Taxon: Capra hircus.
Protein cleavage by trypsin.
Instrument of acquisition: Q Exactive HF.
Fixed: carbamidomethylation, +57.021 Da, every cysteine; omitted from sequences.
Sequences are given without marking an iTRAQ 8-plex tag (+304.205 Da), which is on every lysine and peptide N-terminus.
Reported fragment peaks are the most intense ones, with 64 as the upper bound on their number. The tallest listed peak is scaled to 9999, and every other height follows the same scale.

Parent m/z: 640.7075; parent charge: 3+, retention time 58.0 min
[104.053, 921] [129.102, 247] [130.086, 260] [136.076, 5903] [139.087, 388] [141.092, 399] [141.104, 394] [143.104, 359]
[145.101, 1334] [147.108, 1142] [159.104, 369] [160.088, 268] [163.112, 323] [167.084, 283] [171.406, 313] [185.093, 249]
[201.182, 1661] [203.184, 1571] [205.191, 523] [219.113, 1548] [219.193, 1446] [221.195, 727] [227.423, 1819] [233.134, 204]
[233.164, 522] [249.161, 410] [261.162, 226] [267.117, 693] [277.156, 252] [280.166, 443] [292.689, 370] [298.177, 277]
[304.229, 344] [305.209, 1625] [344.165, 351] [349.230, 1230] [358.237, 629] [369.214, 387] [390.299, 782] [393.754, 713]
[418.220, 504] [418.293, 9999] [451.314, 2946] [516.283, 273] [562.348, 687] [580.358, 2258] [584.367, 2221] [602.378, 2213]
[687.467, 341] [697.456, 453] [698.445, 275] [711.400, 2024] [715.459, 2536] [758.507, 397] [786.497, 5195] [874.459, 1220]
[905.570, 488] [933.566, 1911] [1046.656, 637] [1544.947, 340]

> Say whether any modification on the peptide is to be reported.
No.

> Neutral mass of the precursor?
1919.101 Da, which is the difference m/z − 1.00728 multiplied by 3.

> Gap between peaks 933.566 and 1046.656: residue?
For a gap of 113.090, the match is leucine or isoleucine (L/I), with residue mass 113.084.

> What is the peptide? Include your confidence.
LPSLAFLYMEK
Confidence in the match: 99%

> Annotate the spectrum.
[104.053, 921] [imm(M)] [129.102, 247] [?] [130.086, 260] [?] [136.076, 5903] [imm(Y)] [139.087, 388] [?] [141.092, 399] [?] [141.104, 394] [?] [143.104, 359] [?]
[145.101, 1334] [?] [147.108, 1142] [?] [159.104, 369] [?] [160.088, 268] [?] [163.112, 323] [?] [167.084, 283] [?] [171.406, 313] [?] [185.093, 249] [?]
[201.182, 1661] [?] [203.184, 1571] [?] [205.191, 523] [?] [219.113, 1548] [int. AF] [219.193, 1446] [?] [221.195, 727] [?] [227.423, 1819] [?] [233.134, 204] [?]
[233.164, 522] [?] [249.161, 410] [?] [261.162, 226] [?] [267.117, 693] [?] [277.156, 252] [?] [280.166, 443] [?] [292.689, 370] [?] [298.177, 277] [?]
[304.229, 344] [?] [305.209, 1625] [whole tag] [344.165, 351] [?] [349.230, 1230] [?] [358.237, 629] [?] [369.214, 387] [?] [390.299, 782] [a1] [393.754, 713] [?]
[418.220, 504] [?] [418.293, 9999] [b1] [451.314, 2946] [y1] [516.283, 273] [?] [562.348, 687] [y2-18] [580.358, 2258] [y2] [584.367, 2221] [b3-18] [602.378, 2213] [b3]
[687.467, 341] [a4] [697.456, 453] [b4-18] [698.445, 275] [?] [711.400, 2024] [y3] [715.459, 2536] [b4] [758.507, 397] [a5] [786.497, 5195] [b5] [874.459, 1220] [y4]
[905.570, 488] [a6] [933.566, 1911] [b6] [1046.656, 637] [b7] [1544.947, 340] [?]

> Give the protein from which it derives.
Proline and arginine rich end leucine rich repeat protein (PRELP, A0A8C2R371), residues 147 to 157.

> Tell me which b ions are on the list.
b1, b3, b4, b5, b6 and b7.